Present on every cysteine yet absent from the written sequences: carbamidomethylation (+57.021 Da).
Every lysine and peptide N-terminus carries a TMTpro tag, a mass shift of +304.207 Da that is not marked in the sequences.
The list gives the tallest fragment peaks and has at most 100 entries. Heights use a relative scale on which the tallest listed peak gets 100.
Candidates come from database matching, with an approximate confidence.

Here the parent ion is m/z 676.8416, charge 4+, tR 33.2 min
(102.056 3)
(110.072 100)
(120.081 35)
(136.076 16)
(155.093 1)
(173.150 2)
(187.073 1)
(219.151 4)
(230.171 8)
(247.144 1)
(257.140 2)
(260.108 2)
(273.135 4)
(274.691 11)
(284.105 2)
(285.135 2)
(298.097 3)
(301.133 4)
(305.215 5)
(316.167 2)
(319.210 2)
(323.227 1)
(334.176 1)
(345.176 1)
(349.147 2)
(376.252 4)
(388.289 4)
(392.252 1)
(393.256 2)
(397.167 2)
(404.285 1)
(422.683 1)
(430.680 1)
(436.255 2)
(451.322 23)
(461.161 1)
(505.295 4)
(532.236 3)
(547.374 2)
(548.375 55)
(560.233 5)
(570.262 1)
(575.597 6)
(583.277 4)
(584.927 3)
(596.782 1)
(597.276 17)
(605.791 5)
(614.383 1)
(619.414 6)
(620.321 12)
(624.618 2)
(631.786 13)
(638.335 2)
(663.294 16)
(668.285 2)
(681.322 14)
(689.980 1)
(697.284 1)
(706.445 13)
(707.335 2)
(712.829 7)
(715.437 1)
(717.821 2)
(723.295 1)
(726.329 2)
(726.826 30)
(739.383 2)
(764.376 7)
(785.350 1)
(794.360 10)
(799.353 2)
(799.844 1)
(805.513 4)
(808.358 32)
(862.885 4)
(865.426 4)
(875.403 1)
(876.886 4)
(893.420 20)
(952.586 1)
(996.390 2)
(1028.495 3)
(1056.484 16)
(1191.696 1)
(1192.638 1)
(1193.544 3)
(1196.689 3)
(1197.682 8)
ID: AEDSGEYHCVYHFVSAPK [confident, 99%]
Mods: only the fixed ones; Share of listed intensity explained: 76%; Protein's organism: Mus musculus; Residues whose order the peaks leave open: S4-G5, C9-V10
Fragment annotation: 451.322 y1, 548.375 y2, 274.691 y2^2+, 619.414 y3, 706.445 y4, 805.513 y5, 952.586 y6, 376.252 b1, 505.295 b2, 620.321 b3, 764.376 b5, 893.420 b6, 1056.484 b7, 1193.544 b8, 597.276 b8^2+, 726.826 b10^2+, 808.358 b11^2+, 876.886 b12^2+, 584.927 b12^3+, 875.403 b6-H2O, 668.285 b9-H2O^2+, 717.821 b10-H2O^2+, 799.353 b11-H2O^2+, 865.426 a6, 1028.495 a7, 187.073 int GE, 219.151 int FV-CO, 247.144 int FV, 257.140 int HF-CO, 260.108 int CV, 273.135 int YH-CO, 285.135 int HF, 298.097 int HC, 301.133 int YH, 316.167 int FVS-H2O, 334.176 int FVS, 397.167 int HCV, 461.161 int YHC, 560.233 int YHCV, 102.056 E immonium, 110.072 H immonium, 120.081 F immonium, 136.076 Y immonium, 305.215 tag ion

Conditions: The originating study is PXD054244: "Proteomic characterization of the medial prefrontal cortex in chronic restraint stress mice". The sample analysed here came from Mus musculus. Experimental condition: material: medial prefrontal cortex. Peptides were generated by digestion with trypsin. Data acquired on Orbitrap Fusion Lumos.